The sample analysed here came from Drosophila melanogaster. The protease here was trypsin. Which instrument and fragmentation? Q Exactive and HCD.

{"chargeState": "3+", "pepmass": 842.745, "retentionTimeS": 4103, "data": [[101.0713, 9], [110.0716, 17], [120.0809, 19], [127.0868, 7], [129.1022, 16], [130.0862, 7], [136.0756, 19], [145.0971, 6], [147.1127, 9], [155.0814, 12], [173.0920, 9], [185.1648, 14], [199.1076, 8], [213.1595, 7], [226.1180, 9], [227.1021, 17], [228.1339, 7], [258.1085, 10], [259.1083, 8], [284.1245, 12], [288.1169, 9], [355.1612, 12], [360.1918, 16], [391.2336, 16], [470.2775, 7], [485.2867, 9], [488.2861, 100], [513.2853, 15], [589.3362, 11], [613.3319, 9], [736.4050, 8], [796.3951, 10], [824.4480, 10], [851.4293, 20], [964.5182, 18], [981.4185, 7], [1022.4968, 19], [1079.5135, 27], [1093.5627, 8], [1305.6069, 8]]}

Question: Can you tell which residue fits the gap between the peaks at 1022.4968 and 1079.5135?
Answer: The two peaks differ by 57.0167; this matches glycine (G), residue mass 57.0215.

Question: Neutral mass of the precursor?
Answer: 2525.213 Da, the result of (m/z minus 1.00728) times 3.

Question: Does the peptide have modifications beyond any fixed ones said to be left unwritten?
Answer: No modification to report.

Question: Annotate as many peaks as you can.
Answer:
101.07: imm. Q
110.07: imm. H
120.08: imm. F
127.09: int GP-CO
129.10: y1-H2O
130.09: y1-NH3
136.08: imm. Y
147.11: y1
155.08: int GP
185.16: a2
199.11: int TP
213.16: b2
227.10: int PE
258.11: int EQ
284.12: int PEG
355.16: int PEQ
360.19: y6-NH3(2+)
391.23: y3
470.28: y4-H2O
485.29: a4
488.29: y4
513.29: b4
589.34: y5
736.41: y6
796.40: b7
851.43: y7
964.52: y8
1022.50: b9
1079.51: b10
1093.56: y9
1305.61: b12

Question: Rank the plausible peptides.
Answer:
#1 VIYHPEGPEGPEQELDFTPPFK | 0.99

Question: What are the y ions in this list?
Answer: y1, y3, y4, y5, y6, y7, y8 and y9.

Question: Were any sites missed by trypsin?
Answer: No, none.

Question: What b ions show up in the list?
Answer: b2, b4, b7, b9, b10 and b12.

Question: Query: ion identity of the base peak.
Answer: The peak at m/z 488.2861 is assigned to y4, which represents the last 4 residues (PPFK), charge 1+.